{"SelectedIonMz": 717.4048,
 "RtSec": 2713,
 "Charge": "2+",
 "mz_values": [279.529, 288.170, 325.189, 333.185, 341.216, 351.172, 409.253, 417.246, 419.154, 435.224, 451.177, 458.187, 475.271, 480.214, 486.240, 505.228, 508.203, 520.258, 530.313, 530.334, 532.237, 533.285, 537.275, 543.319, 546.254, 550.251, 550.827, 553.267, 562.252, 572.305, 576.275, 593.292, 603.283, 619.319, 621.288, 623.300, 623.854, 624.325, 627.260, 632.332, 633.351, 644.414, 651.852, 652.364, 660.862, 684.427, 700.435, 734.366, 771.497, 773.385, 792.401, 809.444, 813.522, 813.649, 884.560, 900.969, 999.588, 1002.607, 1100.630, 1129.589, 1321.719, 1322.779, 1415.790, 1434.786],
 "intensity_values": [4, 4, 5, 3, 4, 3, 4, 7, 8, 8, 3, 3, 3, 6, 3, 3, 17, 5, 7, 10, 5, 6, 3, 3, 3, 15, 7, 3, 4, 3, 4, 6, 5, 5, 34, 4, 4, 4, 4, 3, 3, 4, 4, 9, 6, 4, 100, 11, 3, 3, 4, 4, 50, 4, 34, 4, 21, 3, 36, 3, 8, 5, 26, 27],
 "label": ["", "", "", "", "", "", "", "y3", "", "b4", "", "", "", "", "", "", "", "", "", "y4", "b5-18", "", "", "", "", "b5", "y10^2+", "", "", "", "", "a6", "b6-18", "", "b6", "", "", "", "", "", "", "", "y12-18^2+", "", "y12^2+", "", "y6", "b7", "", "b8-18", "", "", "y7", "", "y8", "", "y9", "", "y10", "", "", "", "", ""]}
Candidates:
  IGYTDALGLIELR | 99%
Modifications: none
Precursor error: +1.7 ppm
Explained intensity: 59%
Bonds covered: 8 of 12
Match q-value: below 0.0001
Taxon: Brucella abortus

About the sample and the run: Organism(s): Brucella abortus. The sample: material: cell lysate; extract: Strep-tag affinity pull-down of MpcA (MagStrep XT beads). The protein sample was treated with trypsin for digestion. Tandem mass spectra were obtained on timsTOF Pro.